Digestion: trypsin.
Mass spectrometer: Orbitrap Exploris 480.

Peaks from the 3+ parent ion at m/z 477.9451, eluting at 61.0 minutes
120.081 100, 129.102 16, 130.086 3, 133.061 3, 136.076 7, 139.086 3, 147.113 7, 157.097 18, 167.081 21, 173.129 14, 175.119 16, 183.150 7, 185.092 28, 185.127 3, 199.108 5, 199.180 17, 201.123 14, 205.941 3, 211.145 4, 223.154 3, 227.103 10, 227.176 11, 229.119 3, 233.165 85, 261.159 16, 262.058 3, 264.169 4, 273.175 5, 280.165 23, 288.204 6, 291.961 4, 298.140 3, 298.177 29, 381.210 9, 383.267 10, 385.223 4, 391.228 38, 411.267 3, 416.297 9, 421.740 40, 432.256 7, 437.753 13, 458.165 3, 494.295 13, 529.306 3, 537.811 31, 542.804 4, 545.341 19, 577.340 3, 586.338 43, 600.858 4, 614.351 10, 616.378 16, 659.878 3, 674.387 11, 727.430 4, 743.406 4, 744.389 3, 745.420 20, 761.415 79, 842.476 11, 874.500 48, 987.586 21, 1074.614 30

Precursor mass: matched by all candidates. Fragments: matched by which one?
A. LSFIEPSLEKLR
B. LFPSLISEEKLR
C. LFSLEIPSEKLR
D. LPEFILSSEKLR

Option: B; peptide: LFPSLISEEKLR. The number of matched b and y ions is 7 for A, 17 for B, 8 for C and 7 for D.

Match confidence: 99%
Fragment ions: 120.081 F immonium | 157.097 int. PS-CO | 167.081 int. PS-H2O | 173.129 int. SL-CO | 175.119 y1 | 185.092 int. PS | 199.180 int. LI-CO | 201.123 int. SL | 227.176 int. LI | 233.165 a2 | 261.159 b2 | 264.169 y4-H2O^2 | 273.175 y4^2 | 280.165 int. PSL-H2O | 288.204 y2 | 298.177 int. PSL | 381.210 y6^2 | 391.228 y10^3 | 416.297 y3 | 437.753 y7^2 | 494.295 y8^2 | 537.811 y9^2 | 545.341 y4 | 586.338 y10^2 | 659.878 y11^2 | 674.387 y5 | 743.406 y6-H2O | 744.389 y6-NH3 | 761.415 y6 | 874.500 y7 | 987.586 y8 | 1074.614 y9